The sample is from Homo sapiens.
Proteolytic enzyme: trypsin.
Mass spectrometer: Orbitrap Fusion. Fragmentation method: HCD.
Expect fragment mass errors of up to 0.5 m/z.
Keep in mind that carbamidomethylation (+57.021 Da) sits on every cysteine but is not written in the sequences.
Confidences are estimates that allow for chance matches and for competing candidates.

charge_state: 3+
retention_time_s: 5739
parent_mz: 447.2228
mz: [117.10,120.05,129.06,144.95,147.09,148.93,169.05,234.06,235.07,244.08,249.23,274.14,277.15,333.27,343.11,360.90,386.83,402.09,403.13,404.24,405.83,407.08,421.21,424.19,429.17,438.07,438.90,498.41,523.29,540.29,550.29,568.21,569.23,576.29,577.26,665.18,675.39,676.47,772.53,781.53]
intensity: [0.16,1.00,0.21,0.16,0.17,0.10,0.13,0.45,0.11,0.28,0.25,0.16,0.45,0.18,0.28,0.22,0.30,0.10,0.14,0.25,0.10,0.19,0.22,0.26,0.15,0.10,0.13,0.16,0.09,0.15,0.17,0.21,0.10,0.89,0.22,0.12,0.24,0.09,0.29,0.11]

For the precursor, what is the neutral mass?
Using (m/z − 1.00728) × 3, the mass is 1338.647 Da.

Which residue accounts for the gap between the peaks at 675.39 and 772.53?
Measured gap 97.14 versus residue mass 97.05: a match to proline (P).

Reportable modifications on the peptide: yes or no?
No modification to report.

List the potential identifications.
GSFEFPVGDAVSK
Conf.: very high, 99%

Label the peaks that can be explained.
  147.09 y1 +K
  234.06 y2 +S
  404.24 y4 +AV
  576.29 y6 +GD
  675.39 y7 +V
  772.53 y8 +P
  386.83 y8²⁺
  421.21 b4
  568.21 b5 +F
  129.06 y1-H2O
  274.14 b3-H2O
  403.13 b4-H2O
  550.29 b5-H2O
  117.10 a2
  540.29 a5
  333.27 y3 or b6²⁺
  120.05 imm. F
  569.23 b5 isotope
  577.26 y6 isotope
  676.47 y7 isotope

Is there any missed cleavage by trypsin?
Zero missed sites.

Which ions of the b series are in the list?
b4 and b5.